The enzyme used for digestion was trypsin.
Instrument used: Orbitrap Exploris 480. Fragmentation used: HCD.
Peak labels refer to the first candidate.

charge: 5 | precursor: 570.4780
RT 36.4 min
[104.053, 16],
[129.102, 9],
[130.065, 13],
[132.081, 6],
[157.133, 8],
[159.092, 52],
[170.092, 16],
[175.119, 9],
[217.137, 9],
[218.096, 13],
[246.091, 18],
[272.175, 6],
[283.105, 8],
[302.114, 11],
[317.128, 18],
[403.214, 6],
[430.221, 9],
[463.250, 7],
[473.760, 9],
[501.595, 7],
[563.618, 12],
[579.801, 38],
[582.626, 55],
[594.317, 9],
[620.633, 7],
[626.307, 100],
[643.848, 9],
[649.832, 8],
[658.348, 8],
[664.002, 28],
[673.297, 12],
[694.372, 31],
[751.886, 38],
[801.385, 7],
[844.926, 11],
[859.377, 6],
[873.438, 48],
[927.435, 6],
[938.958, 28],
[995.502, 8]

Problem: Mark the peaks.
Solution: y1 175.119, y3 403.214, y7^2 473.760, y9^2 579.801, y10^2 643.848, y11^2 694.372, y11^3 463.250, y12^2 751.886, y12^3 501.595, y13^2 844.926, y13^3 563.618, y14^2 873.438, y14^3 582.626, y15^2 938.958, y15^3 626.307, y16^2 995.502, y16^3 664.002, b2 246.091, b3 317.128, b6 673.297, b7 859.377, a2 218.096, internal DW 302.114, imm(M) 104.053, imm(W) 159.092

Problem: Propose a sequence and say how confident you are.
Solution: NMALQDWIMGWDTKPDRLHHPMR
Confidence: very strong, 99%

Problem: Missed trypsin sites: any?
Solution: Missed after R17; count 1.

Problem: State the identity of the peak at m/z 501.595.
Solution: m/z 501.595 is identified as y12^3, representing the last 12 residues (DTKPDRLHHPMR), charge 3+.

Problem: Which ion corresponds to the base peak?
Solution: Identity of m/z 626.307: y15^3 - the last 15 residues (MGWDTKPDRLHHPMR), charge 3+.

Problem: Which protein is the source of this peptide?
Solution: Peptidase M60 domain-containing protein (Amuc_1514, B2ULE8), residues 430 to 452.